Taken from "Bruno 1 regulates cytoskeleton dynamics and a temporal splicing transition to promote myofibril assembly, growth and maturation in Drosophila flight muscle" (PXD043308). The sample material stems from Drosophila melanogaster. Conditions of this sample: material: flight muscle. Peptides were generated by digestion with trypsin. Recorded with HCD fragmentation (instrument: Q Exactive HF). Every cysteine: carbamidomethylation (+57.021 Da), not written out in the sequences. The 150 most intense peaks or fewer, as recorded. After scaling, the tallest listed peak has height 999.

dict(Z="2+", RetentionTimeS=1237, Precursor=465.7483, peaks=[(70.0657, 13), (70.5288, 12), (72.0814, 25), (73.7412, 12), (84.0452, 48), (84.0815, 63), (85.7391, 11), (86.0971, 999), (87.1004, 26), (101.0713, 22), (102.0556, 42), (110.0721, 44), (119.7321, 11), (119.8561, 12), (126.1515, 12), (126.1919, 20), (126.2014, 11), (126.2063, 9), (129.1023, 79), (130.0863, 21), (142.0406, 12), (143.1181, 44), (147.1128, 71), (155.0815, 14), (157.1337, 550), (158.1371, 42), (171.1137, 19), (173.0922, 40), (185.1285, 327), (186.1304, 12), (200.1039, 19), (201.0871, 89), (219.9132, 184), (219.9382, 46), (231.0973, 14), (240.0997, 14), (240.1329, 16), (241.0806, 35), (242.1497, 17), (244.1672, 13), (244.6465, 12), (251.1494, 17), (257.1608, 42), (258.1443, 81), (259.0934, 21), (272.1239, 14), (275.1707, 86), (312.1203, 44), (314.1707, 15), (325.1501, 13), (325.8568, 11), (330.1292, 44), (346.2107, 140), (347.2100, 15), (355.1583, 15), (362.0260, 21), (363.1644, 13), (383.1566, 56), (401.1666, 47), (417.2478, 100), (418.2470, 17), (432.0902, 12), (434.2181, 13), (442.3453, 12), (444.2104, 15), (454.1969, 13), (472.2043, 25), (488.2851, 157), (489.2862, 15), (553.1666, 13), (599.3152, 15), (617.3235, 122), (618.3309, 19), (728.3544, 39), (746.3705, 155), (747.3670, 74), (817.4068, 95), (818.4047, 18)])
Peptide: LAEEAAAQK (prob. 99%)
Molecular formula: C39H67N11O15
Taxon: Drosophila melanogaster
Measured neutral mass: 929.482 Da
Fragment assignments: imm E-H2O = 84.0452; imm K-NH3 = 84.0815; imm L/I = 86.0971; imm L/I isotope = 87.1004; imm Q = 101.0713; imm E = 102.0556; y1-H2O = 129.1023; y1-NH3 = 130.0863; y1 = 147.1128; a2 = 157.1337; a2 isotope = 158.1371; internal AE-CO = 173.0922; b2 = 185.1285; b2 isotope = 186.1304; internal AQ = 200.1039; internal AE = 201.0871; internal EE-CO = 231.0973; internal EE-H2O = 241.0806; y5++ = 244.6465; y2-H2O = 257.1608; y2-NH3 = 258.1443; internal EE = 259.0934; internal EAA = 272.1239; y2 = 275.1707; internal AEE-H2O = 312.1203; b3 = 314.1707; internal AEE = 330.1292; y3 = 346.2107; internal AEEA = 401.1666; y4 = 417.2478; y4 isotope = 418.2470; y5 = 488.2851; y5 isotope = 489.2862; y6-H2O = 599.3152; y6 = 617.3235; y6 isotope = 618.3309; y7-H2O = 728.3544; y7 = 746.3705; y7 isotope = 747.3670; y8 = 817.4068; y8 isotope = 818.4047